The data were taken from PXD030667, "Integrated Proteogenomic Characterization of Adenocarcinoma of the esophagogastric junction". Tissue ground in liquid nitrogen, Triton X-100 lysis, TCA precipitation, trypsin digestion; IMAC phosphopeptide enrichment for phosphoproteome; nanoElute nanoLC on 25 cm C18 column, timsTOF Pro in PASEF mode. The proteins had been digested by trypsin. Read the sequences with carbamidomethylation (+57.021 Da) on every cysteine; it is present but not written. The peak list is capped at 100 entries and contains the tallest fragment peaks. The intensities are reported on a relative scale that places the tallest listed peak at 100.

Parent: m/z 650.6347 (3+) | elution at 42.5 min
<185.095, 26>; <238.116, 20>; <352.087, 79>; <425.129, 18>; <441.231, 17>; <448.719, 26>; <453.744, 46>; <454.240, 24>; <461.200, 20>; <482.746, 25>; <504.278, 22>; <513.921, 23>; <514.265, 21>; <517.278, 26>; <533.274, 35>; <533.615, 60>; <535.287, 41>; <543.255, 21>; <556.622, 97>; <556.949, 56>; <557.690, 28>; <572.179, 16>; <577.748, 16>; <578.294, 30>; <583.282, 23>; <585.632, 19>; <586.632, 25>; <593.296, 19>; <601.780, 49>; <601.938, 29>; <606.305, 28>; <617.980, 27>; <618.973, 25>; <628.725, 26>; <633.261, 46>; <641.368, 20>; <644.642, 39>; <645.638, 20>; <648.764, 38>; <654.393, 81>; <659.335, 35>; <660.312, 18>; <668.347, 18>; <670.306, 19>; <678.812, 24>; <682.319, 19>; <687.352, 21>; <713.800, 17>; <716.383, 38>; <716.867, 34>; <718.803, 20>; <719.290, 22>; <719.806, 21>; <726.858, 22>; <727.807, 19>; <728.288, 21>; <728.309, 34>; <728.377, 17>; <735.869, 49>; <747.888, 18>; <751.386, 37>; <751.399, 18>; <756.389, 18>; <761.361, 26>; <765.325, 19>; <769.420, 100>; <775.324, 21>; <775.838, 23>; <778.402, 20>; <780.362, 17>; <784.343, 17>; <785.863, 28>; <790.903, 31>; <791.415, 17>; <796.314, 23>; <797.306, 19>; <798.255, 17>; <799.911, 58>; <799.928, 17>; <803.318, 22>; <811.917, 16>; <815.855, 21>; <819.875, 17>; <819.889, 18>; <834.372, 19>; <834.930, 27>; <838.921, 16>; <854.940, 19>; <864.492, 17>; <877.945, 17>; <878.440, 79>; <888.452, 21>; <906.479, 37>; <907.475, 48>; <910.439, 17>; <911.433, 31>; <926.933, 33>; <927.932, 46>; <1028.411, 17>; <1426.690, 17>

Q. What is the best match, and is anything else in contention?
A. PSS[+79.9663]PALYFTHDASLVHK 85% / PS[+79.9663]SPALYFTHDASLVHK 15%
Localization is not certain.

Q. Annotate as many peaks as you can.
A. 185.095: b2, 352.087: b3, 453.744: y8^2+, 533.615: y14^3+, 535.287: b6-H3PO4, 617.980: prec-H3PO4^3+, 633.261: b6, 644.642: prec-H2O^3+, 648.764: b11^2+, 654.393: y6, 659.335: y11^2+, 678.812: b13-H3PO4^2+, 718.803: b13-H2O^2+, 727.807: b13^2+, 751.399: y13^2+, 769.420: y7, 775.324: b14-H2O^2+, 784.343: b14^2+, 790.903: y14-H2O^2+, 791.415: y14-NH3^2+, 796.314: b7, 799.928: y14^2+, 877.945: y16-H3PO4^2+, 888.452: y8-H2O, 906.479: y8, 926.933: y16^2+